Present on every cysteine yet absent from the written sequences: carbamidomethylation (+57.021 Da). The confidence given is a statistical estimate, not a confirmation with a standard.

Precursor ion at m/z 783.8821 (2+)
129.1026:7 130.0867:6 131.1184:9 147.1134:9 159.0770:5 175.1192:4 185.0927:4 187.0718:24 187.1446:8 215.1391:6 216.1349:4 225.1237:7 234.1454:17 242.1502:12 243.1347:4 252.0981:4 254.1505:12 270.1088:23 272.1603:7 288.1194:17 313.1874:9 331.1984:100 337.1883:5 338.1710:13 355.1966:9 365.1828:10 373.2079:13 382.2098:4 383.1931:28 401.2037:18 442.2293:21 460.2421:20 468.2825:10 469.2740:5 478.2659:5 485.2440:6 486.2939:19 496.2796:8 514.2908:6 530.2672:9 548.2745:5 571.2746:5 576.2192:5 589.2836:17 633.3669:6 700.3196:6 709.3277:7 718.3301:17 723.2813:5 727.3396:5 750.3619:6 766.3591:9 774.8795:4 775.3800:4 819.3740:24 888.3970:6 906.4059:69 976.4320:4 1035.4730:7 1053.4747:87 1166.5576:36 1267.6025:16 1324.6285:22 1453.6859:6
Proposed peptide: LQ(deam)GTLFSTEEEPSK
Reliability: near certain
Modified residues: deamidation on Q2
Formula: C68H107N15O27
Monoisotopic mass: 1565.7461 Da
Share of listed intensity explained: 80%
Bond coverage: 13 of 13
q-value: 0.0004
From protein: Carbonic anhydrase 14 (CA14, Q9ULX7)
Residues: 244-257
Organism: Homo sapiens
Observed mass: 1565.750 Da
Order not shown by the fragments: none
Peak identities: 147.1134 = y1 | 234.1454 = y2 | 331.1984 = y3 | 460.2421 = y4 | 589.2836 = y5 | 718.3301 = y6 | 819.3740 = y7 | 906.4059 = y8 | 1053.4747 = y9 | 1166.5576 = y10 | 1267.6025 = y11 | 1324.6285 = y12 | 727.3396 = y13++ | 243.1347 = b2 | 401.2037 = b4 | 514.2908 = b5 | 129.1026 = y1-H2O | 130.0867 = y1-NH3 | 216.1349 = y2-H2O | 313.1874 = y3-H2O | 442.2293 = y4-H2O | 571.2746 = y5-H2O | 700.3196 = y6-H2O | 888.3970 = y8-H2O | 1035.4730 = y9-H2O | 225.1237 = b2-H2O | 383.1931 = b4-H2O | 496.2796 = b5-H2O | 215.1391 = a2 | 272.1603 = a3 | 373.2079 = a4 | 486.2939 = a5 | 774.8795 = parent-H2O++ | 159.0770 = internal GT | 185.0927 = internal PS | 187.0718 = internal Q(deam)G | 270.1088 = internal Q(deam)GT-H2O | 288.1194 = internal Q(deam)GT | 775.3800 = parent-H2O++ iso1

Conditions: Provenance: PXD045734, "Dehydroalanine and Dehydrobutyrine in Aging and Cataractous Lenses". Sample origin: Homo sapiens. The sample: material: lens fiber cells; extract: urea-insoluble fraction. Digestion of the proteins employed trypsin. Precursors were fragmented using HCD; instrument: Q Exactive.